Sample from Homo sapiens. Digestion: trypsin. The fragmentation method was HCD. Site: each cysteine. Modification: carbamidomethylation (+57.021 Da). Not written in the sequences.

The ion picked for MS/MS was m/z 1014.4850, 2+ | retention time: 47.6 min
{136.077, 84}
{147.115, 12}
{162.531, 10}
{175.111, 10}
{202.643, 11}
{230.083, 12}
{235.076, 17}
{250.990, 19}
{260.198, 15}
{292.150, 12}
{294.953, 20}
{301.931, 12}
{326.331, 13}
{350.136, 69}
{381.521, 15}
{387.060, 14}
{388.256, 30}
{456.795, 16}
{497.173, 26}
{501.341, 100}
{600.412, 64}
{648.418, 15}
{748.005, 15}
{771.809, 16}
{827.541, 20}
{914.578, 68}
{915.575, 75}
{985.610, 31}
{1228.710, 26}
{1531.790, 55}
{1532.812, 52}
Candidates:
#1 DAYM(+15.99)SSEDQASGGIVLQLK	very strong, 99%
Mods: oxidation on M4 | Formula: C85H138N22O33S | Monoisotopic mass: 2026.9517 Da | Precursor error: +1.8 ppm | Bonds covered: 11 of 18 | Protein: Complement C1q and tumor necrosis factor-related protein 9A (C1QTNF9, P0C862) | Taxon: Homo sapiens | Neutral mass: 2026.955 Da
Fragment annotation:
147.115: y(1)
260.198: y(2)
388.256: y(3)
501.341: y(4)
600.412: y(5)
827.541: y(8)
914.578: y(9)
985.610: y(10)
1228.710: y(12)
1531.790: y(15)
350.136: b(3)
497.173: b(4)
235.076: internal M(+15.99)S
136.077: Y immonium
915.575: y(9) iso1